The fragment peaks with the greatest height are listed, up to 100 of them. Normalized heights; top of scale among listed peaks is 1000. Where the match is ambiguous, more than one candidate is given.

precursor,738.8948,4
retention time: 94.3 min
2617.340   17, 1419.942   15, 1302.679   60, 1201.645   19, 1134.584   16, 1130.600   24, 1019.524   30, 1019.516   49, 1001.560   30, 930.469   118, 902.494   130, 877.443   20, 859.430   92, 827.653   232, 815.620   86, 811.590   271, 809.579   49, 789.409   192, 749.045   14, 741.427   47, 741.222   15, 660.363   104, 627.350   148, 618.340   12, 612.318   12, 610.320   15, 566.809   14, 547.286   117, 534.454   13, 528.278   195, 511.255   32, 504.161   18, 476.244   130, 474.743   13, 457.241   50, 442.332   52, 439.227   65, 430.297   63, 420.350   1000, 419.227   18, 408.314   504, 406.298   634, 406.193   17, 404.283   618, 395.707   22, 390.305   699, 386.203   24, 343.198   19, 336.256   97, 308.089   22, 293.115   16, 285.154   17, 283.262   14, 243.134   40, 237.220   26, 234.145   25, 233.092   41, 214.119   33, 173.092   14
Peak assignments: y2 +SK at 234.15, y4 +NA at 419.23, y5 +G at 476.24, y6 +A at 547.29, y7 +L at 660.36, y8 +E at 789.41, y9 +L at 902.49, y10 +V at 1001.56, y11 +E at 1130.60, y12 +A at 1201.65, y13 +T at 1302.68, b2 +(cam)-VG at 214.12, b3 +A at 285.15, b4 +T at 386.20, b5 +A at 457.24, b6 +A at 528.28, b7 +V at 627.35, b9 +YS at 877.44, b11 +AA at 1019.52, b5-H2O at 439.23, b9-H2O at 859.43, b10-H2O at 930.47, int. TAAV at 343.20
Interpretation: (cam)-VGATAAVYSAAILEYLTAEVLELAGNASK - 0.65

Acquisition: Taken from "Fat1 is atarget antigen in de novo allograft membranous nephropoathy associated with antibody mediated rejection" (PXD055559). Taxonomy: Homo sapiens. Recorded for this sample: material: kidney allograft glomeruli (laser-microdissected, FFPE). Protease used: trypsin. Acquisition instrument: Q Exactive.